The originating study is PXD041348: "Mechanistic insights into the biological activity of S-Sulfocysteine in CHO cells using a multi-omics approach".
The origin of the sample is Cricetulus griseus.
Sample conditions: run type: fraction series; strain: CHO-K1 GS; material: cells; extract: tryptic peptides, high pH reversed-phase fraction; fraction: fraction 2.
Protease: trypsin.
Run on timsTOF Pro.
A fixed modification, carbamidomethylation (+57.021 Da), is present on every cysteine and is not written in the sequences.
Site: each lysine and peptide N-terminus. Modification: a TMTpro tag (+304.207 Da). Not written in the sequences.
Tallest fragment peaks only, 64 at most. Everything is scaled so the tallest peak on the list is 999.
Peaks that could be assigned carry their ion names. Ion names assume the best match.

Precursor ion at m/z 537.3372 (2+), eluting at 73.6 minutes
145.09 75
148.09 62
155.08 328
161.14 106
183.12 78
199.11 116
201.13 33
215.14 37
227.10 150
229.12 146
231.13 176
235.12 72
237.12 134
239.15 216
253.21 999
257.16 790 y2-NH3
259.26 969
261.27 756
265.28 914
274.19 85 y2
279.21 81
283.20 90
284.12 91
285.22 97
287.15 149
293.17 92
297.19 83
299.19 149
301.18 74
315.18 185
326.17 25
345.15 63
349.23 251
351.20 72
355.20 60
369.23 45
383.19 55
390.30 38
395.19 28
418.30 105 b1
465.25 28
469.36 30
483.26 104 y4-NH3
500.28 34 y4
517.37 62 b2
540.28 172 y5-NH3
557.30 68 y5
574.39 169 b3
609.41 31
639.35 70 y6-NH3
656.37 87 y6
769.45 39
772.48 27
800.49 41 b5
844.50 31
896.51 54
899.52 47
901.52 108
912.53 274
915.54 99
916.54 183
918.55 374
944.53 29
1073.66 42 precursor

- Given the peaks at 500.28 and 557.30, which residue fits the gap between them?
  The two peaks differ by 57.02; this matches glycine (G), residue mass 57.02.

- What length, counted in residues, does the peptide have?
  7 residues long.

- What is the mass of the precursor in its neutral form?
  The expression (m/z − 1.00728) × 2 evaluates to 1072.660 Da.

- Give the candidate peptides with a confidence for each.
  LVGPEVR
Confidence: 95%

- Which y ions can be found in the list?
  y2, y4, y5 and y6.